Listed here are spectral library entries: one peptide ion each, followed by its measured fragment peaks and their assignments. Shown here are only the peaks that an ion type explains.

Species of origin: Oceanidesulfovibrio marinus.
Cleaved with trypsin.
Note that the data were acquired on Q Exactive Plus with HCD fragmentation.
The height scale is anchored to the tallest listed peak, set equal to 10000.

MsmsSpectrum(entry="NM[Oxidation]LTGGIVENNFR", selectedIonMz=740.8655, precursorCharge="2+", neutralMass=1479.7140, msms={175.119: (1163, "y1"), 198.087: (1104, "b2-CH4SO"), 215.139: (329, "int(LT)"), 233.131: (268, "int(M[Oxidation]L-CO)"), 245.059: (1235, "b2-NH3"), 261.126: (383, "int(M[Oxidation]L)"), 262.085: (10000, "b2"), 311.171: (1125, "b3-CH4SO"), 322.187: (263, "y2"), 375.169: (1494, "b3"), 436.228: (379, "y3"), 458.207: (251, "b4-H2O"), 459.191: (254, "b4-NH3"), 476.217: (451, "b4"), 550.272: (1208, "y4"), 679.315: (1312, "y5"), 778.383: (2600, "y6"), 891.469: (580, "y7"), 948.489: (1285, "y8"), 1005.511: (3845, "y9"), 1106.558: (4194, "y10"), 1219.643: (2340, "y11")})
Posterior probability: 99%

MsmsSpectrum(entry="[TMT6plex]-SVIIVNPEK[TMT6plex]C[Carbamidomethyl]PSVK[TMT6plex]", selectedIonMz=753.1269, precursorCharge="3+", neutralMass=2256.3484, msms={230.170: (10000, "cleaved tag"), 317.202: (1855, "b1"), 376.275: (9163, "y1"), 416.270: (2256, "b2"), 529.355: (2836, "b3"), 588.861: (2079, "y6²⁺"), 642.440: (2085, "b4"), 659.428: (3102, "y4"), 701.910: (4096, "y8²⁺"), 741.505: (1922, "b5"), 747.120: (1687, "precursor-H2O³⁺"), 758.928: (1179, "y9²⁺"), 759.430: (1883, "y9²⁺ M+1"), 799.970: (2061, "b10²⁺"), 808.470: (1570, "y10²⁺"), 819.459: (1227, "y5"), 855.550: (1717, "b6"), 865.006: (1372, "y11²⁺")})
Posterior probability: 99%